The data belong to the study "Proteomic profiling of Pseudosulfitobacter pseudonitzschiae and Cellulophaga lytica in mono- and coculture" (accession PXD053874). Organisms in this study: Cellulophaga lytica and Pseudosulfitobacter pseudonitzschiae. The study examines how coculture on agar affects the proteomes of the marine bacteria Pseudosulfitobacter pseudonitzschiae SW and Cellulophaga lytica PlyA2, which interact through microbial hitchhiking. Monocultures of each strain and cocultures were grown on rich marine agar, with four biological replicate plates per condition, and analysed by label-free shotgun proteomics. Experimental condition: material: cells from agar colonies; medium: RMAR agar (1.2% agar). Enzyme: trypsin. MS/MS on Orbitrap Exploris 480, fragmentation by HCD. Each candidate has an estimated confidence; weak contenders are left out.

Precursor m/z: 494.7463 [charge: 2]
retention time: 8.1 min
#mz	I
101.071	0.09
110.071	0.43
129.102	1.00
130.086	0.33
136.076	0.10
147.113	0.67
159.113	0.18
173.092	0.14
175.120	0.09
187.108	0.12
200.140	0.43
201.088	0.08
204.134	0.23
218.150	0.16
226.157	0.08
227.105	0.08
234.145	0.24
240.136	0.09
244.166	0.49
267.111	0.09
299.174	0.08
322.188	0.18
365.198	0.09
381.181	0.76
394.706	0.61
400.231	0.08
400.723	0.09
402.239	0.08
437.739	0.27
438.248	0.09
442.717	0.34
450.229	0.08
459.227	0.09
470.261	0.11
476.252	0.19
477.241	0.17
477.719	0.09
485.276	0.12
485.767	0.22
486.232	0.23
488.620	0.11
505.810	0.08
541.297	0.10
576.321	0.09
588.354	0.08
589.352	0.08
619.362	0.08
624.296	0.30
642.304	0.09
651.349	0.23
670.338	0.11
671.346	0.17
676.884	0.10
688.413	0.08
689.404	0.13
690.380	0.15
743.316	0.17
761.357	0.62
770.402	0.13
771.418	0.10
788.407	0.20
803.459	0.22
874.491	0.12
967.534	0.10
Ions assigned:
147.113: y1
651.349: y6
788.407: y7
394.706: y7++
459.227: y8++
201.088: b2
743.316: b7
129.102: y1-H2O
130.086: y1-NH3
450.229: y8-H2O++
173.092: a2
486.232: parent-NH3++
110.071: imm(H)
136.076: imm(Y)
Sequence: AEHNYAGVK
Probability correct: 0.99
Alternatives: none
PTMs: none
Theoretical neutral mass: 987.4774 Da
Error: +0.7 ppm
Intensity explained: 34%
Bond coverage: 5 of 8
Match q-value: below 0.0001
Precursor neutral mass: 987.478 Da